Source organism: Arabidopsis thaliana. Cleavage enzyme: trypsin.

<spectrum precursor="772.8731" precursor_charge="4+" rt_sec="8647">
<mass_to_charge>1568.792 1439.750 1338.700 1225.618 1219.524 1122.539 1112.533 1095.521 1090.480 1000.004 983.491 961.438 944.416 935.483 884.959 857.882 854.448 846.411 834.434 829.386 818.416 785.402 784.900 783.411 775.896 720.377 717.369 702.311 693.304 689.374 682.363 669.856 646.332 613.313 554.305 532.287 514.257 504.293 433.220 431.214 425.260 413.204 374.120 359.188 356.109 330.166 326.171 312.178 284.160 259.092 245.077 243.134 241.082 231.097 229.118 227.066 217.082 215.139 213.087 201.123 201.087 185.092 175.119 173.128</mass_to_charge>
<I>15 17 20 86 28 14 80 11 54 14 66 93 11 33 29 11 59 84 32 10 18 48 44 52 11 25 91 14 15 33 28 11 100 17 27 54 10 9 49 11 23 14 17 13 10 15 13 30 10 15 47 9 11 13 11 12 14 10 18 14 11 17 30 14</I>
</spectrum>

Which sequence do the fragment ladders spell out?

Taking the precursor at m/z 772.8731 with its charge of 4+, we get a neutral mass of 3087.463 Da.

y ladder, read from the C-terminal end, beginning with water plus a proton (19.018):
y1 175.119: +156.101 = R
y2 312.178: +137.059 = H
y3 425.260: +113.082 = L/I
y4 554.305: +129.045 = E
y5 682.363: +128.058 = Q
y6 783.411: +101.048 = T
y7 854.448: +71.037 = A
y8 983.491: +129.043 = E
y9 1112.533: +129.042 = E
y10 1225.618: +113.085 = L/I
y11 1338.700: +113.082 = L/I
y12 1439.750: +101.050 = T
y13 1568.792: +129.042 = E
Remainder from the last y ion to MH+: 1519.68 = residues left unassigned

b ladder, starting at 1.007 for a proton, read from the N-terminus:
b 433.220: +432.213 = residues left unassigned
b 532.287: +99.067 = V
b 646.332: +114.045 = N
b 717.369: +71.037 = A
b 846.411: +129.042 = E
b 961.438: +115.027 = D
b 1090.480: +129.042 = E
b 1219.524: +129.044 = E

Across the two ladders, b 1219.524 to the complement of y 1568.792: 301.16 = residues left unassigned

What the steps support is <432.213>VNAEDEE<301.16>ETLLEEATQELHR; they leave the rest open. Mass does not tell L from I, so L stands for either.

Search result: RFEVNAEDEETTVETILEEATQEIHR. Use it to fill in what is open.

RFE accounts for the 432.213 gap (calc. 432.212).
TTV accounts for the 301.16 gap (calc. 301.164).
Total: 3087.463 Da calculated, 3087.463 Da from the precursor.

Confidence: almost certain, 99%
Peaks accounted for: [(173.128, "int TV-CO"), (175.119, "y1"), (201.087, "int AE"), (201.123, "int TV"), (213.087, "int ET-H2O"), (215.139, "int TI"), (217.082, "int ED-CO"), (227.066, "int ED-H2O"), (229.118, "int EV"), (231.097, "int ET"), (241.082, "int EE-H2O"), (243.134, "int LE"), (245.077, "int ED"), (259.092, "int EE"), (312.178, "y2"), (330.166, "int TVE"), (356.109, "int EDE-H2O"), (359.188, "b6 2+"), (374.120, "int EDE"), (425.260, "y3"), (431.214, "int ETTV"), (433.220, "b3"), (504.293, "a4"), (532.287, "b4"), (554.305, "y4"), (613.313, "y10 2+"), (646.332, "b5"), (669.856, "y11 2+"), (682.363, "y5"), (689.374, "a6"), (702.311, "b12-H2O 2+"), (717.369, "b6"), (720.377, "y12 2+"), (775.896, "y13-H2O 2+"), (783.411, "y6"), (784.900, "y13 2+"), (785.402, "y13 2+ M+1"), (818.416, "a7"), (829.386, "b7-NH3"), (834.434, "y14 2+"), (846.411, "b7"), (854.448, "y7"), (884.959, "y15 2+"), (935.483, "y16 2+"), (944.416, "b8-NH3"), (961.438, "b8"), (983.491, "y8"), (1000.004, "y17 2+"), (1090.480, "b9"), (1112.533, "y9"), (1219.524, "b10"), (1225.618, "y10"), (1338.700, "y11"), (1439.750, "y12"), (1568.792, "y13")]